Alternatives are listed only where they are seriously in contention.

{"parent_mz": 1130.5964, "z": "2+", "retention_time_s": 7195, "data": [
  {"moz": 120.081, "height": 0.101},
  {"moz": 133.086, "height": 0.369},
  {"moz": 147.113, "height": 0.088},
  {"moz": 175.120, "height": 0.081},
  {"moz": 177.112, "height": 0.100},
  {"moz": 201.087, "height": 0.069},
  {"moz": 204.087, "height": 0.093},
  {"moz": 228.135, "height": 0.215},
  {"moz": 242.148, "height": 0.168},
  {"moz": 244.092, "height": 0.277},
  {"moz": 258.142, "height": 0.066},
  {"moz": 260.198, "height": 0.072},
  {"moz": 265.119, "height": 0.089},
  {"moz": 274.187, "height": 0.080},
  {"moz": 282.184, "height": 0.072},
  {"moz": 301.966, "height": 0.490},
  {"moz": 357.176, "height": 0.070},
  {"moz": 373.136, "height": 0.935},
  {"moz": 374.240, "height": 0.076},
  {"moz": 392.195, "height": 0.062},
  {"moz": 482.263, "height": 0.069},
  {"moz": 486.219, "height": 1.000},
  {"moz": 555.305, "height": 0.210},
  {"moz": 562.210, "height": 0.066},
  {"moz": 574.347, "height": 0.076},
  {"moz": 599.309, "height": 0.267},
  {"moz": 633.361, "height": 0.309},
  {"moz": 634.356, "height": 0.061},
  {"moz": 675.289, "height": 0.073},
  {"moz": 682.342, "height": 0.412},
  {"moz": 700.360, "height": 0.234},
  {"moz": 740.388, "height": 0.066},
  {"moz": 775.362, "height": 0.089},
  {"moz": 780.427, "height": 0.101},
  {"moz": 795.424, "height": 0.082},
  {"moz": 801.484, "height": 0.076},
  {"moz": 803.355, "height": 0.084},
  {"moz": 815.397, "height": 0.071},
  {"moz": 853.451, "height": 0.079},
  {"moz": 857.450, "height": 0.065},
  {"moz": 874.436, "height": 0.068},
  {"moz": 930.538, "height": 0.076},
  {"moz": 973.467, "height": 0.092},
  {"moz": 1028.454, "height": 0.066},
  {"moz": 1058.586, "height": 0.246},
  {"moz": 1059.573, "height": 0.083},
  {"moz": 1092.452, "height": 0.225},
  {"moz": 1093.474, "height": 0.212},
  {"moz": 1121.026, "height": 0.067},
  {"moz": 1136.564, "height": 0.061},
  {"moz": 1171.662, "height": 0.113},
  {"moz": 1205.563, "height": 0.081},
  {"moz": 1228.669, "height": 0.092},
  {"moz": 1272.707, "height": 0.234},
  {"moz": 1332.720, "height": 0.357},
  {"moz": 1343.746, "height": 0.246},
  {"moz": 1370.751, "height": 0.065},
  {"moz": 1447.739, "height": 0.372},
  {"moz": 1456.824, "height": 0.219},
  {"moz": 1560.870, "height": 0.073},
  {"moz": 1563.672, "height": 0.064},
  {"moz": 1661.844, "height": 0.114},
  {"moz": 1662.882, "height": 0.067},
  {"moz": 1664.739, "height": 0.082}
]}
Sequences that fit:
* [Acetyl]-SNELLTIDPVDLQFPFELK (99%)
Modifications: acetylation on the N-terminus; Explained intensity: 47%; Bonds covered: 11 of 18; Protein's organism: Arabidopsis thaliana
Fragment annotation: y1 +K = 147.11, y2 +L = 260.20, y5 +PFE = 633.36, y6 +F = 780.43, y11 = 1332.72, y12 +D = 1447.74, b2 +[Acetyl]-SN = 244.09, b3 +E = 373.14, b4 +L = 486.22, b5 +L = 599.31, b6 +T = 700.36, b6-H2O = 682.34, b7-H2O = 795.42, internal LQ = 242.15, internal NEL = 357.18, internal FPF = 392.20, F immonium = 120.08

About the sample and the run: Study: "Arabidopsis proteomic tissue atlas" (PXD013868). organism=Arabidopsis thaliana. Experimental condition: strain: Columbia-0; genotype: wild type. Proteins were digested with trypsin. Instrument = Q Exactive HF; fragmentation = HCD.